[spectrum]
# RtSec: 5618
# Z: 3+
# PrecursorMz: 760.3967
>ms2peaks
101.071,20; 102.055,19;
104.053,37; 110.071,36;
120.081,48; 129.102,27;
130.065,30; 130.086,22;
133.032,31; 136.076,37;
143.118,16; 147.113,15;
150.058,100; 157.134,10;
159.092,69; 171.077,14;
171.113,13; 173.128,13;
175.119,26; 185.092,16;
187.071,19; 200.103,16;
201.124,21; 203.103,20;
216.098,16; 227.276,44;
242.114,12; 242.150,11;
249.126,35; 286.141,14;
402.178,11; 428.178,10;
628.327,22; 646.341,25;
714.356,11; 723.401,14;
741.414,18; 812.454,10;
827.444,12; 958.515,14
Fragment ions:
  150.058 y1
  159.092 imm W
  104.053 imm M
  249.126 y2
  646.341 b6
  628.327 b6-H2O
  101.071 imm Q
  203.103 b2
  102.055 imm E
  741.414 b7-H2O
  185.092 b2-H2O
  286.141 b3-H2O
  958.515 b9
  402.178 internal QWS
  812.454 b8-H2O
What it could be: {"TTTTQLLAQWSQLLGETSAVM": 0.90}
Modifications: none
Molecular formula: C99H163N25O34S
Calculated mass: 2278.1515 Da
Mass error: +7.4 ppm
Intensity explained: 45%
Cleavages seen: 5 of 20
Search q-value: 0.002
Measured neutral mass: 2278.168 Da
Cleavage: one end was not made by the enzyme

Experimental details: Peptides were produced with trypsin as the protease. Acquired with HCD fragmentation.